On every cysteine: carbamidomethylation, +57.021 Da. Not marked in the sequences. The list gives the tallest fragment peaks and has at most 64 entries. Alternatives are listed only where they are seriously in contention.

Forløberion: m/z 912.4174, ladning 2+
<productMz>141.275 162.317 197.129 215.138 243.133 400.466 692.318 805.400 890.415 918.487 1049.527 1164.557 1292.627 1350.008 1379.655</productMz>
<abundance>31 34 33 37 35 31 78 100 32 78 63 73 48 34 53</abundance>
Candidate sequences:
1. ELSDSGADMIINCSGVR (confidence 99%)
Modifications: only the fixed ones | Calculated monoisotopic mass: 1822.8189 Da | Intensity explained: 74% | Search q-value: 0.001 | Measured neutral mass: 1822.820 Da | Stretches of unproven order: E1-L2, S3-D4, G6-A7, N12-R17
Marked peaks:
692.32	y6
805.40	y7
918.49	y8
1049.53	y9
1164.56	y10
1292.63	y12
1379.66	y13
243.13	b2
215.14	a2

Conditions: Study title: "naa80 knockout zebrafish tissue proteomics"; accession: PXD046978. The origin of the sample is Danio rerio. Sample conditions: material: gut; genotype: wild type. Proteins were proteolysed with trypsin. These are HCD spectra acquired on Orbitrap Exploris 480.